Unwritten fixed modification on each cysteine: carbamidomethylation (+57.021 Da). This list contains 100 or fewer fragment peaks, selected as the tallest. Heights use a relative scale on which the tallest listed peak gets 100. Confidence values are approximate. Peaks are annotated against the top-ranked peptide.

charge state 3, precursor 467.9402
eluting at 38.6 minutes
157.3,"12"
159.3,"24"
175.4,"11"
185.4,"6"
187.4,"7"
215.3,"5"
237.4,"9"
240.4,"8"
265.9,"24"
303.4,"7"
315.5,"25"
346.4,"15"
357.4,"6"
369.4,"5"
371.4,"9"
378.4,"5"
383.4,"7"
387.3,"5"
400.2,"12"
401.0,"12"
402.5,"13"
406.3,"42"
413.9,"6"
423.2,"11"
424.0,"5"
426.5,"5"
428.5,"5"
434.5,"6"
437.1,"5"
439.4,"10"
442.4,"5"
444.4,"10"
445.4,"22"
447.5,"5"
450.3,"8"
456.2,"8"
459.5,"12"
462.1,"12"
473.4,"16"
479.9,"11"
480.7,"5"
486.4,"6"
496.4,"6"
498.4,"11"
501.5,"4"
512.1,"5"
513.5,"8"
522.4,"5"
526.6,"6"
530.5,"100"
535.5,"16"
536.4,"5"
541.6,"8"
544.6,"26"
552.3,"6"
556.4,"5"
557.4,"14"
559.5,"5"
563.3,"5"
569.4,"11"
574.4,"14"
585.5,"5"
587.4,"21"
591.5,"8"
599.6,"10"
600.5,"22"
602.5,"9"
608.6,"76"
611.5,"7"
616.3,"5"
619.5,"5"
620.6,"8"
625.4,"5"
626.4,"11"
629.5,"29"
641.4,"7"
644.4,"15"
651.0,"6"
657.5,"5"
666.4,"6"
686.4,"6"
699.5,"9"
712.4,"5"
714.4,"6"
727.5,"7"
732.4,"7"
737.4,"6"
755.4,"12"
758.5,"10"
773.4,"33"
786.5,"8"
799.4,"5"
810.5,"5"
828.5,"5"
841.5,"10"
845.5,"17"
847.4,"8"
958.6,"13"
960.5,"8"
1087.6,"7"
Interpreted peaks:
y2	303.4
y3	402.5
y4	473.4
y4(2+)	237.4
y5	530.5
y5(2+)	265.9
y6	629.5
y6(2+)	315.5
y7	758.5
y8	845.5
y8(2+)	423.2
y9	958.6
y9(2+)	479.9
y10	1087.6
y10(2+)	544.6
y11(2+)	608.6
y11(3+)	406.3
b4	444.4
b5	557.4
b6	644.4
b7	773.4
b7(2+)	387.3
y10-H2O(2+)	535.5
y11-H2O(2+)	599.6
b6-H2O	626.4
b11-H2O(2+)	541.6
a2	159.3
prec-H2O(3+)	462.1
Likeliest peptide: SVKELSEVGAVKR (confidence 99%)
Modifications: none | Mass error: +0.0 ppm | Share of listed intensity explained: 52% | Source protein: Plectin isoform X1 (PLEC, A0A6J0ULI9) | Position in protein: 3494-3506 | Taxon: Pogona vitticeps | Neutral mass: 1400.799 Da

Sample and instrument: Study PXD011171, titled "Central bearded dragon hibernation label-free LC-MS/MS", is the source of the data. In terms of species, the sample is from Pogona vitticeps. The protein sample was treated with trypsin for digestion. Source instrument: Orbitrap Fusion Lumos. The fragment scans are low resolution (about ±0.5 m/z).